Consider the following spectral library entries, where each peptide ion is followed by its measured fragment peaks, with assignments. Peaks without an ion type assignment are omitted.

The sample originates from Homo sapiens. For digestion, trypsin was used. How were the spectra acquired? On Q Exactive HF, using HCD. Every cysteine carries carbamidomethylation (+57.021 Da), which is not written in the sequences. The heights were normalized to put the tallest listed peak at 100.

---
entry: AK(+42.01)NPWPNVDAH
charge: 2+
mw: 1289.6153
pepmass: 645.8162
data:
  209.103: 3.0  # y2-H2O
  212.102: 10.3  # internal NP
  225.124: 11.3  # b2-NH3
  227.113: 11.7  # y2
  242.150: 59.4  # b2
  256.146: 9.2  # internal PW-CO
  284.138: 12.9  # internal PW
  285.156: 15.8  # internal K(+42.01)N
  311.171: 11.1  # internal PNV
  339.166: 2.6  # b3-NH3
  342.139: 11.3  # y3
  356.193: 27.9  # b3
  398.180: 8.5  # internal NPW
  426.197: 16.7  # internal PNVD
  441.209: 6.1  # y4
  453.245: 2.5  # b4
  497.238: 22.1  # internal PNVDA
  525.243: 3.7  # y9++
  555.253: 4.7  # y5
  594.299: 7.2  # internal PWPNV
  622.296: 2.4  # b5-NH3
  634.293: 8.8  # y6-H2O
  635.281: 5.9  # y6-NH3
  652.305: 100.0  # y6
  821.352: 3.4  # y7-NH3
  838.386: 10.7  # y7
  917.421: 3.2  # y8-H2O
  935.437: 31.6  # y8
  1032.453: 2.8  # y9-NH3
Match confidence: secure, 99%